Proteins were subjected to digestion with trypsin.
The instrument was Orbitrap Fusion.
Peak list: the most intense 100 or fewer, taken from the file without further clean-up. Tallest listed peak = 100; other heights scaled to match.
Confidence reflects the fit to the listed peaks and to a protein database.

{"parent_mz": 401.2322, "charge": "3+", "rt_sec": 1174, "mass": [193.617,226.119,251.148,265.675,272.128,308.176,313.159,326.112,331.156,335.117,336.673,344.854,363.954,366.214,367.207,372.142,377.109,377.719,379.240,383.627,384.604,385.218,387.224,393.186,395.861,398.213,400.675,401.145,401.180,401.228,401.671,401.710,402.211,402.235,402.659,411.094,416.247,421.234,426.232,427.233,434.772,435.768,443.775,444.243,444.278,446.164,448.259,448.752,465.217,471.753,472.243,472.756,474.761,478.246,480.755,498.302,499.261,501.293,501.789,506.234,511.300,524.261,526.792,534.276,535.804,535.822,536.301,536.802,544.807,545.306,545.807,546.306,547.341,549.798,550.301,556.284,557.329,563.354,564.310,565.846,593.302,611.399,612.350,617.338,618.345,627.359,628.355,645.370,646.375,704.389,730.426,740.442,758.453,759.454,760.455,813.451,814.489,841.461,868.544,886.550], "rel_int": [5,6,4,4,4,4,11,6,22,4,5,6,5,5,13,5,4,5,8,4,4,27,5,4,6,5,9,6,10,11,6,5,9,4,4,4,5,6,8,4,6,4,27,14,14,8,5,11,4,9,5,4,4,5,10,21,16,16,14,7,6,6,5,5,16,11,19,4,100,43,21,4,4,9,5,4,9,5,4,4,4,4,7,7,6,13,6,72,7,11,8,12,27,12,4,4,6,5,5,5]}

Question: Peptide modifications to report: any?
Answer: No modifications to list.

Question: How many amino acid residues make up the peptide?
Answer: It contains 10 residues.

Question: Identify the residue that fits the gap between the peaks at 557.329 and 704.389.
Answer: Observed 147.060, residue mass 147.068, matched to phenylalanine (F).

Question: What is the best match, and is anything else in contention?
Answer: LSDKIFIHTK 90%

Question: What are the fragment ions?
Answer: 544.807 y9 2+, 645.370 y5, 545.306 y9 2+ 13C, 385.218 y3, 758.453 y6, 443.775 y7 2+, 545.807 y9 2+ 13C2, 498.302 y4, 536.301 y9-H2O 2+ 13C, 535.804 y9-H2O 2+, 501.293 y8 2+, 444.243 b4, 444.278 y7 2+ 13C, 627.359 y5-H2O, 367.207 y3-H2O, 759.454 y6 13C, 740.442 y6-H2O, 704.389 b6, 557.329 b5, 426.232 b4-H2O, 646.375 y5 13C, 434.772 y7-H2O 2+, 511.300 internal-IFIH, 416.247 a4, 886.550 y7, 868.544 y7-H2O, 546.306 y9 2+ 13C3, 760.455 y6 13C2, 536.802 y9-H2O 2+ 13C2, 427.233 b4-H2O 13C, 251.148 internal-IH

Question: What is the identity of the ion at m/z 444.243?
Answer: The identity of the m/z 444.243 peak is b4: the first 4 residues (LSDK), charge 1+.